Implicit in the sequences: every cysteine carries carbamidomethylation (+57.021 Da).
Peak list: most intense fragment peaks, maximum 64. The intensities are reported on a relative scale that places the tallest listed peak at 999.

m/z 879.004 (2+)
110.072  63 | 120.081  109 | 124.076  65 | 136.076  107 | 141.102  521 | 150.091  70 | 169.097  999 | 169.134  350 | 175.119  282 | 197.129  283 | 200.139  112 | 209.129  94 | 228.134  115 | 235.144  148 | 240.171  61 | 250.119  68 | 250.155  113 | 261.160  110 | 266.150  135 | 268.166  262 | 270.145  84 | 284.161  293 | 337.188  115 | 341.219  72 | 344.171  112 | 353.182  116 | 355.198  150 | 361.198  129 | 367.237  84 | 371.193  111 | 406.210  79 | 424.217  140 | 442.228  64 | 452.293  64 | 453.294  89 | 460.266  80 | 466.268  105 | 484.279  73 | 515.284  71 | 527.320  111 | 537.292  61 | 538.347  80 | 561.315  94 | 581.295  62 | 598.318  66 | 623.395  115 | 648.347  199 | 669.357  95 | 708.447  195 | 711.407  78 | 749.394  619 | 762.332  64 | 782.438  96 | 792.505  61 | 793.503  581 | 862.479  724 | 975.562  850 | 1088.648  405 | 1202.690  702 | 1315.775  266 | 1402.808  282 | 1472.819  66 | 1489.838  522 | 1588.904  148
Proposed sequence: APVSSLNLLITSTVWR
Confidence in the match: 0.99
Formula: C80H133N21O23
Calculated mass: 1755.9883 Da
Explained intensity: 77%
Residues whose order the peaks leave open: A1-P2
Identified fragments: 175.12 is y1 | 361.20 is y2 | 460.27 is y3 | 561.32 is y4 | 648.35 is y5 | 749.39 is y6 | 862.48 is y7 | 975.56 is y8 | 1088.65 is y9 | 1202.69 is y10 | 1315.78 is y11 | 1402.81 is y12 | 1489.84 is y13 | 1588.90 is y14 | 169.10 is b2 | 268.17 is b3 | 355.20 is b4 | 442.23 is b5 | 669.36 is b7 | 782.44 is b8 | 344.17 is y2-NH3 | 1472.82 is y13-NH3 | 250.16 is b3-H2O | 337.19 is b4-H2O | 424.22 is b5-H2O | 141.10 is a2 | 240.17 is a3 | 169.13 is int(PV-CO) | 197.13 is int(PV) | 200.14 is int(LN-CO) | 228.13 is int(LN) | 266.15 is int(PVS-H2O) | 284.16 is int(PVS) | 341.22 is int(LNL) | 371.19 is int(PVSS) | 484.28 is int(PVSSL) | 598.32 is int(PVSSLN)

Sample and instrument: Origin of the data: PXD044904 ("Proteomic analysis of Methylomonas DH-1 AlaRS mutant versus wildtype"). Sample species: Methylomonas sp. Conditions of this sample: strain: DH-1; material: cells; medium: nitrate mineral salts medium with 20% methane. The digestion used trypsin. Which instrument and fragmentation? Q Exactive Plus and HCD.